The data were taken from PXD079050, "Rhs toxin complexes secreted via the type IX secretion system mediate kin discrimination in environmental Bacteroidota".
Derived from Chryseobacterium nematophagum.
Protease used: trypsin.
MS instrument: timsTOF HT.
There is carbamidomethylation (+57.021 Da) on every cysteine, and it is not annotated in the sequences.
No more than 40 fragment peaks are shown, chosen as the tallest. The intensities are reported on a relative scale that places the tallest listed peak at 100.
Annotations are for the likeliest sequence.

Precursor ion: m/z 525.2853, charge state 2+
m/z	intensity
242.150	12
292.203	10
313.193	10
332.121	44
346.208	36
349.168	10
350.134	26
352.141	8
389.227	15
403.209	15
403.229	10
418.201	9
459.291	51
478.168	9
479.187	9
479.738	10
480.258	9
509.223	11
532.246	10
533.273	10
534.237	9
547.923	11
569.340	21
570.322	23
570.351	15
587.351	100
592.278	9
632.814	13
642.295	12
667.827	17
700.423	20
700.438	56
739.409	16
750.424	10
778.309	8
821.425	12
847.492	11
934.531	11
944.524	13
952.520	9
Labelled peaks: 346.21: y3 +AQK, 459.29: y4 +L, 587.35: y5 +Q, 700.44: y6 +I, 847.49: y7 +F, 934.53: y8 +S, 350.13: b3 +DSF, 570.32: y5-NH3, 332.12: b3-H2O, 242.15: internal IQ
Rank 1: DSFIQLAQK
Certainty: near certain, 99%
Molecular formula: C47H76N12O15; Explained intensity: 51%; Bond coverage: 6 of 8; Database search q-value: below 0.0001; Observed mass: 1048.556 Da